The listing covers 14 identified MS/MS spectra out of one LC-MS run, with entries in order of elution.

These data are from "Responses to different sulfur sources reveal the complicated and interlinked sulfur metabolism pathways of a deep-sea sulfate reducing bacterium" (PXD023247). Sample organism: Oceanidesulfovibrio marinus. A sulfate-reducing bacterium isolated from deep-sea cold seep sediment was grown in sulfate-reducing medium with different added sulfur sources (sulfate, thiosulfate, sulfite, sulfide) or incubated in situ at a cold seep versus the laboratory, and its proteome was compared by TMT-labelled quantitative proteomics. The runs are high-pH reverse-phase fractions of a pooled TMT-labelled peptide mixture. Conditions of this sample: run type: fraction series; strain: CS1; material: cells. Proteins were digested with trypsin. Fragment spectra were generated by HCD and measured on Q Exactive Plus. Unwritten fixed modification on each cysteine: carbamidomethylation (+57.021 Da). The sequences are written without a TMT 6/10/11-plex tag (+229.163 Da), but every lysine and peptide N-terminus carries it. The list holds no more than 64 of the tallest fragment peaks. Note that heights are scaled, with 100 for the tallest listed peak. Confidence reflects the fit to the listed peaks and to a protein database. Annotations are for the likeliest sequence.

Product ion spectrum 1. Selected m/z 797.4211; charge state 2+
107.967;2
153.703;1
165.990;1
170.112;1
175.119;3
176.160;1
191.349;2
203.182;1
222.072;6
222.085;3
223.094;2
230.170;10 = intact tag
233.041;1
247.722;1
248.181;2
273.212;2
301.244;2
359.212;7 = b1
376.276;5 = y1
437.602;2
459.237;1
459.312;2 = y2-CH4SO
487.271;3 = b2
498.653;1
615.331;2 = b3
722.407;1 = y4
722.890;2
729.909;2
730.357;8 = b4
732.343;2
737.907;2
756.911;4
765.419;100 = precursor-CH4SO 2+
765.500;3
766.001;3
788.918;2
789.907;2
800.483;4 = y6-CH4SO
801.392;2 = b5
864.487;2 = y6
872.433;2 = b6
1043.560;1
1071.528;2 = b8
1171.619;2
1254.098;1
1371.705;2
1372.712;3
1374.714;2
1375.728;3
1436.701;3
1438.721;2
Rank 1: EQQDAAAQM(+15.99)K
Match confidence: almost certain
Chemical formula: C60[13C]8H114N16[15N]2O23S
Bonds covered: 8 of 9
Order taken from the database: A7-Q8

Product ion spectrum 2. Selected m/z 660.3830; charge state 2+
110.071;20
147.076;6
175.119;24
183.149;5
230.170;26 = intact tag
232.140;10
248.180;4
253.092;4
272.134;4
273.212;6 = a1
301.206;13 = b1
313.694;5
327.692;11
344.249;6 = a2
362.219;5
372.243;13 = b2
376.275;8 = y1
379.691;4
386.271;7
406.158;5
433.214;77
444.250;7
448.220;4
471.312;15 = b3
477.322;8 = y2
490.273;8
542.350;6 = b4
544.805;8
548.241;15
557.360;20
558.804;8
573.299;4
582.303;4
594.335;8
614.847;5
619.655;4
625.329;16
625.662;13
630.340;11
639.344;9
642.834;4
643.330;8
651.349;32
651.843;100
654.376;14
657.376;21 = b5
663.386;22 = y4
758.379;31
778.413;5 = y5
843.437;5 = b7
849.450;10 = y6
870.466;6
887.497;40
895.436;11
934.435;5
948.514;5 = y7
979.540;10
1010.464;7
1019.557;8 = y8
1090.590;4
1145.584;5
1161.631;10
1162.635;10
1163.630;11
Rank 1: AAVADGETK
Match confidence: almost certain
Chemical formula: C51[13C]8H100N12[15N]2O19
Bonds covered: 7 of 8
Protein's organism: Oceanidesulfovibrio marinus
Order taken from the database: G6-E7

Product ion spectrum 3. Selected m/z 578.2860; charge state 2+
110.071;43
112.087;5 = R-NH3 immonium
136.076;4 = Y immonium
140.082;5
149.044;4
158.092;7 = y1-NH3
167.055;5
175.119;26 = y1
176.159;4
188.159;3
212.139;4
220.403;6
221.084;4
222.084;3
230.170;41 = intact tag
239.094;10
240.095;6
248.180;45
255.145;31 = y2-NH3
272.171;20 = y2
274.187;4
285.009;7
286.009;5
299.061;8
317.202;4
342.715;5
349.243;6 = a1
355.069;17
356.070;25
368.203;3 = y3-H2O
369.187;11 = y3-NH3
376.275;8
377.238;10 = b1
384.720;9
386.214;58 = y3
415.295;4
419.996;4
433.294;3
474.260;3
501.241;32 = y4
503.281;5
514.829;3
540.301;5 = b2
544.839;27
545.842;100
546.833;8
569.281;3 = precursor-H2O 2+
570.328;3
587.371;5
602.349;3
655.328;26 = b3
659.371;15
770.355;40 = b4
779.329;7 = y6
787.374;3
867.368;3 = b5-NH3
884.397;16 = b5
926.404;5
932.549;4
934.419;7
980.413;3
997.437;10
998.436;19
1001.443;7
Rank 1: FYDDNPR
Match confidence: almost certain
Chemical formula: C49[13C]4H75N12[15N]O16
Bonds covered: 6 of 6
Protein's organism: Oceanidesulfovibrio marinus
Order taken from the database: none

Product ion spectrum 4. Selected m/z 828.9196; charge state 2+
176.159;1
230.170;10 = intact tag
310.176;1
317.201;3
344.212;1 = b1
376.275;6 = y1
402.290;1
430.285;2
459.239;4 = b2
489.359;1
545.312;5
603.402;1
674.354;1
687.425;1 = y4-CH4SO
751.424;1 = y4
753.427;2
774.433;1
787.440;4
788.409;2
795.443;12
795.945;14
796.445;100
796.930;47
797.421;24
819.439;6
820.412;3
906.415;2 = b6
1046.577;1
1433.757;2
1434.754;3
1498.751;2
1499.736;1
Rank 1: NDAFNDVM(+15.99)EK
Match confidence: highly likely
Chemical formula: C65[13C]8H115N15[15N]2O24S
Bonds covered: 4 of 9
Protein's organism: Oceanidesulfovibrio marinus
Order taken from the database: A3-D6, V7-E9

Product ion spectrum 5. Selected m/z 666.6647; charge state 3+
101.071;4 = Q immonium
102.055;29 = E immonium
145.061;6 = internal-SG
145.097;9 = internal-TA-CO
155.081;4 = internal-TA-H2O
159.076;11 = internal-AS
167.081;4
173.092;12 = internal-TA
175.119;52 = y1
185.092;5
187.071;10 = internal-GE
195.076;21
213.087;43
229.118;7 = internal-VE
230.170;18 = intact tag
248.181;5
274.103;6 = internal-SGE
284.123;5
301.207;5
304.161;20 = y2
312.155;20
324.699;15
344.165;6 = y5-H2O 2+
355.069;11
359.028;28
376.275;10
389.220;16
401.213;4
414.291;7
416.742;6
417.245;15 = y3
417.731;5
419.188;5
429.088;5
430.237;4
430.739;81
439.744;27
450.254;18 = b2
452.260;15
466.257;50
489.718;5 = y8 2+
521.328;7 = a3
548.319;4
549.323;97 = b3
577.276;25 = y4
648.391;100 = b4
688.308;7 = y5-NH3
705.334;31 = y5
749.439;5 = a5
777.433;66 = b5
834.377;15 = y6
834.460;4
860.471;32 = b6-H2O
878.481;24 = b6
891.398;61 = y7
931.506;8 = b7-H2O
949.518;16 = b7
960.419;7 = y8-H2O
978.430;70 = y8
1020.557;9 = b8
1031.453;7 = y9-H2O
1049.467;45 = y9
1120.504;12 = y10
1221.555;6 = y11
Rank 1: GYVVETAASGEQCLER
Match confidence: almost certain
Chemical formula: C81[13C]4H137N22[15N]O30S
Bonds covered: 14 of 15
Order taken from the database: G1-Y2

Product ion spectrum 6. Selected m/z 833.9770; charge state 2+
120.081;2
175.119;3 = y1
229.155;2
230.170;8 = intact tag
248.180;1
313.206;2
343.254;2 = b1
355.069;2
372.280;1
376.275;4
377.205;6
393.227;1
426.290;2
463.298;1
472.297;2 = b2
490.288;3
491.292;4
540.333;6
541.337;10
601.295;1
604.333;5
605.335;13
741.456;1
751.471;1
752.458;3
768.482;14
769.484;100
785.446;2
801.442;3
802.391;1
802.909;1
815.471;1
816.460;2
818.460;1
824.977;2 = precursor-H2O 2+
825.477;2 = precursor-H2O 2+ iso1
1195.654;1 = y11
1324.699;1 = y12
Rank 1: IEHTLQVLGNASR
Match confidence: highly likely
Chemical formula: C69[13C]4H124N21[15N]O22
Bonds covered: 3 of 12
Order taken from the database: H3-S12

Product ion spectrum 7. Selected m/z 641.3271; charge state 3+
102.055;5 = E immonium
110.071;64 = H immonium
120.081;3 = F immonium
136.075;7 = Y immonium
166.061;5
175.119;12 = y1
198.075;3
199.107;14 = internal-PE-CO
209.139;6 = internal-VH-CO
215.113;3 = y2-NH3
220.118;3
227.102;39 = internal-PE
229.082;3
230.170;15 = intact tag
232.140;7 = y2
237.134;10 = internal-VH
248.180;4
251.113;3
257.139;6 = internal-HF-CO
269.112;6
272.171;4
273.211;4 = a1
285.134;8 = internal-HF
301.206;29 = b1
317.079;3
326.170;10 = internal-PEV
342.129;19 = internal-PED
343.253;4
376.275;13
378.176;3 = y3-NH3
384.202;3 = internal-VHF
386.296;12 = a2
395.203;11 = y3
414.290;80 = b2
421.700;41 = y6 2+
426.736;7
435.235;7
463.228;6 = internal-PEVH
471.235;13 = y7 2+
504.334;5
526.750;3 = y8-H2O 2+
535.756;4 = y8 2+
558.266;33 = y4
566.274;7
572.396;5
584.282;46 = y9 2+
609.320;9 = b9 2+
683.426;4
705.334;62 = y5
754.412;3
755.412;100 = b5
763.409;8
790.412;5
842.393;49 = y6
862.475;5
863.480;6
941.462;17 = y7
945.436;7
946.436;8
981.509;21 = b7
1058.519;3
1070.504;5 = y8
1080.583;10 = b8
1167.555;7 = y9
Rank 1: AIPEDPEVHFYYGR
Match confidence: almost certain
Chemical formula: C87[13C]4H129N20[15N]O25
Bonds covered: 11 of 13
Order taken from the database: P3-D5

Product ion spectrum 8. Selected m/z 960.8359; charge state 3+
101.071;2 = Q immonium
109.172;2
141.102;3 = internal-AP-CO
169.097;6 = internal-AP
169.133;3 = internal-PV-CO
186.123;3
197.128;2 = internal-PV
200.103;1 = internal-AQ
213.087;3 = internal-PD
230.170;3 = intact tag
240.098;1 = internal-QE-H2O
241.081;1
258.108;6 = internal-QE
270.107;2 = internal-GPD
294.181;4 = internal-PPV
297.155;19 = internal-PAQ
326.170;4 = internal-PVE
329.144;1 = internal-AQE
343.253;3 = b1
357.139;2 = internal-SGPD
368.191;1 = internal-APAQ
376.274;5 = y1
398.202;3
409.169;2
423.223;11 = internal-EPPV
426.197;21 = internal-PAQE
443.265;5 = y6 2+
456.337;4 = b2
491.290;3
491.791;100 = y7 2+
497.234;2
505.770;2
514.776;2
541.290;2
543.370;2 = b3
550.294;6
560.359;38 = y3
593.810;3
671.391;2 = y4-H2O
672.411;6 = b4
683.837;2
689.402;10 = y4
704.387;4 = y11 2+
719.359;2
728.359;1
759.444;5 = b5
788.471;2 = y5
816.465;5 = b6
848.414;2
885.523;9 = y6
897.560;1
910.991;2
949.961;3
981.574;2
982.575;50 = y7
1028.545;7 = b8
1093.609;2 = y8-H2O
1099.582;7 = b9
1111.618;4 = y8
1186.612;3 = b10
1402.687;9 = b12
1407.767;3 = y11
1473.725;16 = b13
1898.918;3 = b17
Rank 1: ILSESGPDASTDAPAQEPPVEPSK
Match confidence: almost certain
Chemical formula: C119[13C]8H204N28[15N]2O45
Bonds covered: 18 of 23
Protein's organism: Oceanidesulfovibrio marinus
Order taken from the database: P7-D8, T11-D12, P14-Q16, P22-S23

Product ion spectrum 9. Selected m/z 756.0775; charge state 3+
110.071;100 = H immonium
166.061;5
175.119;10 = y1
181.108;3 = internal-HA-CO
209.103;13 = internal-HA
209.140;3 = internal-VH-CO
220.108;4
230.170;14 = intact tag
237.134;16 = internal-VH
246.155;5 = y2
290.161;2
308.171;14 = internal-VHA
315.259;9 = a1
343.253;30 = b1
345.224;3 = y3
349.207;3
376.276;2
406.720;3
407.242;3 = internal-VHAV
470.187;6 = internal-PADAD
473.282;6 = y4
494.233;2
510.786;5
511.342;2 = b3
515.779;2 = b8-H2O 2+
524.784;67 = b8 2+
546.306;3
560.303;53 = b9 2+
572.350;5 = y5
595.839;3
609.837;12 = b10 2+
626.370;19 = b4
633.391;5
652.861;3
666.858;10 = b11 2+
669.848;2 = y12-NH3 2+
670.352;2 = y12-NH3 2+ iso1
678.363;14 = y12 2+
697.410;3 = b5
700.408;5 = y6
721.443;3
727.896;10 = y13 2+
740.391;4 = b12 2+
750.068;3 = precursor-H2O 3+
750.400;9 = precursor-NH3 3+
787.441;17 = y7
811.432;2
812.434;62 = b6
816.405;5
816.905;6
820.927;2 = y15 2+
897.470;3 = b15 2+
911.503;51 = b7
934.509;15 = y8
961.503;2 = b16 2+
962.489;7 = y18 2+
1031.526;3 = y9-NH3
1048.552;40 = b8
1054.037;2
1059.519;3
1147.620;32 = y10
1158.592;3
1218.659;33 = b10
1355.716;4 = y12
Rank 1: LPADADVHAVNFSQVQVAR
Match confidence: almost certain
Chemical formula: C97[13C]4H161N28[15N]O30
Bonds covered: 17 of 18
Order taken from the database: P2-A3

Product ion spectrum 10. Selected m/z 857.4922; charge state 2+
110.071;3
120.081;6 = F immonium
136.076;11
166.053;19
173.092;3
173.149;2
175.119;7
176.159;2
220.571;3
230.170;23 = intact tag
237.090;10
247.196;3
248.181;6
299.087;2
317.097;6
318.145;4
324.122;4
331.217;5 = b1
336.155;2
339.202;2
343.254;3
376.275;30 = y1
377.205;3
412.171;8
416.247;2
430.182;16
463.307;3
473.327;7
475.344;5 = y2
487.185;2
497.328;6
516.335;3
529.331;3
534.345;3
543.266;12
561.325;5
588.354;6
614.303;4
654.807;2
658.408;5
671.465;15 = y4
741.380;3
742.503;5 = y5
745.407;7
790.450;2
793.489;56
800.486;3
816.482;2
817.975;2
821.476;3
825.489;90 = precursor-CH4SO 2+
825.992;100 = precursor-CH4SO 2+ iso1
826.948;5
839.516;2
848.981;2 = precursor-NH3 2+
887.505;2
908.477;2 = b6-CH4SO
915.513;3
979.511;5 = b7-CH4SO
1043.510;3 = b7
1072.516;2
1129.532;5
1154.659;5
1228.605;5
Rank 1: TM(+15.99)SM(+15.99)FLAPVVK
Match confidence: highly likely
Chemical formula: C72[13C]8H134N14[15N]2O20S2
Bonds covered: 5 of 10
Protein's organism: Oceanidesulfovibrio marinus
Order taken from the database: M2-L6, P8-V9

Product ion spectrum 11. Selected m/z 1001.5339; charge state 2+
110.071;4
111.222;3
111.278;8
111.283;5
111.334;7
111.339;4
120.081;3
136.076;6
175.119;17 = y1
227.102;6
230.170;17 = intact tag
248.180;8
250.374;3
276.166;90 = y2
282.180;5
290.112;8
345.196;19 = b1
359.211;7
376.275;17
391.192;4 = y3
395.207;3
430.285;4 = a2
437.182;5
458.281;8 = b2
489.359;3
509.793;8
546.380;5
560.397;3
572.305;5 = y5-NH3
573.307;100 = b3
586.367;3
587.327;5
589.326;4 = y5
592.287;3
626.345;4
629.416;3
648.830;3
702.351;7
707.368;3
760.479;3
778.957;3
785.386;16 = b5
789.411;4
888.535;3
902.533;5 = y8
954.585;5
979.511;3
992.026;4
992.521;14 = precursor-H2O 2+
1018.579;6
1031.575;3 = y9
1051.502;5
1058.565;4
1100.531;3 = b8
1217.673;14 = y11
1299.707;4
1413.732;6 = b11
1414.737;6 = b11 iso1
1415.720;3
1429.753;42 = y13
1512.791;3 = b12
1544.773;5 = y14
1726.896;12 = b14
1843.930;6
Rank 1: DIDPDSVETLVVVDTR
Match confidence: almost certain
Chemical formula: C83[13C]4H145N20[15N]O32
Bonds covered: 11 of 15
Protein's organism: Oceanidesulfovibrio marinus
Order taken from the database: P4-D5, S6-V7, T9-V11

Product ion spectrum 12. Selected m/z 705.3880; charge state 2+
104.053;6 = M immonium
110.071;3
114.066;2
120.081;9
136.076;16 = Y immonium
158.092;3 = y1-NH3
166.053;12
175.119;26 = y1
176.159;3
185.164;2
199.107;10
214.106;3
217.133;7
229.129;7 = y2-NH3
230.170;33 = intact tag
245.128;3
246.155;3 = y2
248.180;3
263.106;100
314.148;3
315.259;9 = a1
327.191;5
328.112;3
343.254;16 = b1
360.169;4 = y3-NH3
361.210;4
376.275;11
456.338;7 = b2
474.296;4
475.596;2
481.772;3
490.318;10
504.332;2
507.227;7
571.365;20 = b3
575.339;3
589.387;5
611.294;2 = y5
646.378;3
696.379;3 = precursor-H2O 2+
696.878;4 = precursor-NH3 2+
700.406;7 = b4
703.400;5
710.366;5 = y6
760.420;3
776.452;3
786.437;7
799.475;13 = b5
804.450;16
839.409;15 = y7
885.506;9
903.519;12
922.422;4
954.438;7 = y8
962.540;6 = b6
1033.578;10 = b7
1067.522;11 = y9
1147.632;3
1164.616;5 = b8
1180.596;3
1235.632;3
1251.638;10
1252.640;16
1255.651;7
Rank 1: LLDEVYAMAR
Match confidence: almost certain
Chemical formula: C60[13C]4H105N14[15N]O18S
Bonds covered: 9 of 9
Order taken from the database: none

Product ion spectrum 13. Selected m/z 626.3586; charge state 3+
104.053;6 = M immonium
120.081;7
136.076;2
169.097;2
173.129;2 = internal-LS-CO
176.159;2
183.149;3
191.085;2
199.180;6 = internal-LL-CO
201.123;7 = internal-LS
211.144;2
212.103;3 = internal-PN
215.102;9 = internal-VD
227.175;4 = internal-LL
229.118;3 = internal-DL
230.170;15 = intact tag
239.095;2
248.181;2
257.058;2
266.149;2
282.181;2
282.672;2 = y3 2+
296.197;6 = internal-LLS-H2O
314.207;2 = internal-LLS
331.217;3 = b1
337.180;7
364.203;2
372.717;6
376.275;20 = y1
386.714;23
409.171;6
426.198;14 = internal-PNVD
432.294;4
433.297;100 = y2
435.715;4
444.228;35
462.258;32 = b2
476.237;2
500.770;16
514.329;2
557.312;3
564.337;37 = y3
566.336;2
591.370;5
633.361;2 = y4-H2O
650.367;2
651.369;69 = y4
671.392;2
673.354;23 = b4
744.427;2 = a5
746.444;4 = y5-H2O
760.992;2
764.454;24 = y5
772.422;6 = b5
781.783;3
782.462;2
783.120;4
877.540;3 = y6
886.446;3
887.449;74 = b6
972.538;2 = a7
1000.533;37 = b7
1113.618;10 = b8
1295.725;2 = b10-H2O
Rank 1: TMPNVDLLLSMGK
Match confidence: almost certain
Chemical formula: C77[13C]8H147N17[15N]2O23S2
Bonds covered: 11 of 12
Order taken from the database: P3-N4

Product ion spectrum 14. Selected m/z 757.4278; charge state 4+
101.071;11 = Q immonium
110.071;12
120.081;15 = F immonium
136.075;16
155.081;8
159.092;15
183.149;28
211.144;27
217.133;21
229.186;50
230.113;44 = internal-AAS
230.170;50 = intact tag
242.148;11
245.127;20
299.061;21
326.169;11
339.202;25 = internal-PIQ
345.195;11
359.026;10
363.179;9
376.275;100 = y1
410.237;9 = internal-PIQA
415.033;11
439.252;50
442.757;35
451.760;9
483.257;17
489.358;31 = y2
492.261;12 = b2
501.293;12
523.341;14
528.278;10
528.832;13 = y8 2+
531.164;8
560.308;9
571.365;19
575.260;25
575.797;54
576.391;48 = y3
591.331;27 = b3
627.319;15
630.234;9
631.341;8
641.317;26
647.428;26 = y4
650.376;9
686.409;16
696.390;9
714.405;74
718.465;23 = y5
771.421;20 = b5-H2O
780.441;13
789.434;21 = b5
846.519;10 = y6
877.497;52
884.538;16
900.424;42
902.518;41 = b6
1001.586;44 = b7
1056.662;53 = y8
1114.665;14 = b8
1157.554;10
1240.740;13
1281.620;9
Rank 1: FDVPTLVLQGDDDQVVPIQAASLK
Match confidence: almost certain
Chemical formula: C131[13C]8H226N30[15N]2O42
Bonds covered: 13 of 23
Order taken from the database: F1-D2, P4-T5, Q9-V16, P17-I18